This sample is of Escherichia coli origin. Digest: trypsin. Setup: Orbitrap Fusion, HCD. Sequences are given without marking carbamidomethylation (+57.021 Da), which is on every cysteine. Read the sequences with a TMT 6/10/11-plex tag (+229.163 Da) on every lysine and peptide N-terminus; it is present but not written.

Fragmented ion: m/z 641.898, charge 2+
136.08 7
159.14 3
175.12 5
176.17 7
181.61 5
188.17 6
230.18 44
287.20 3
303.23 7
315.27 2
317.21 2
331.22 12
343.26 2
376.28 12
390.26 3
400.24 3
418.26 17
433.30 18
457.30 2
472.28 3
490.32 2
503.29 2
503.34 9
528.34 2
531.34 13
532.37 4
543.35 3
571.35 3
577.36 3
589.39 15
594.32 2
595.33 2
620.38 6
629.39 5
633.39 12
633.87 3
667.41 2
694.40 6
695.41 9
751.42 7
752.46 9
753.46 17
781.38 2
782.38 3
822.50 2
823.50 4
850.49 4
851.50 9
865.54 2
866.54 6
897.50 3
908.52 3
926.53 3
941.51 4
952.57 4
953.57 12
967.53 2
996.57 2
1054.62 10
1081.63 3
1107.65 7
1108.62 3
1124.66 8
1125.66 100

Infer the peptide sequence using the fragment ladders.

Precursor: m/z 641.898; charge: 2+; neutral mass: 1281.781 Da.

For the y series, read from the C-terminus and start from water plus a proton (19.018):
y1 376.28: +357.26 = K(+229.16)
y2 433.30: +57.02 = G
y3 532.37: +99.07 = V
y4 589.39: +57.02 = G
y5 752.46: +163.07 = Y
y6 865.54: +113.08 = L/I
y7 952.57: +87.03 = S
Taking the last y ion from MH+ leaves 330.22 = T with the terminal +229.16

b ions: N-terminus first, starting mass one proton (1.007):
b1 331.22: +330.21 = T with the terminal +229.16
b2 418.26: +87.04 = S
b3 531.34: +113.08 = L/I
b4 694.40: +163.06 = Y
b5 751.42: +57.02 = G
b6 850.49: +99.07 = V
The gap from the last b ion to the whole peptide (MH+, less water) is 414.29, which corresponds to a gap that could be G + K(+229.16)

TSIYGVGK is the matched peptide, and its calculated mass is 1281.770 Da. The mass differences alone cannot distinguish L from I.

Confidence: 99%
Interpreted peaks: y1 +K = 376.28, y2 +G = 433.30, y3 +V = 532.37, y4 +G = 589.39, y5 +Y = 752.46, y6 +I = 865.54, y7 +S = 952.57, b1 +T = 331.22, b2 +S = 418.26, b3 +I = 531.34, b4 +Y = 694.40, b5 +G = 751.42, b6 +V = 850.49, b2-H2O = 400.24, a1 = 303.23, a2 = 390.26, a3 = 503.34, a6 = 822.50, precursor-NH3^2 = 633.39, immonium Y = 136.08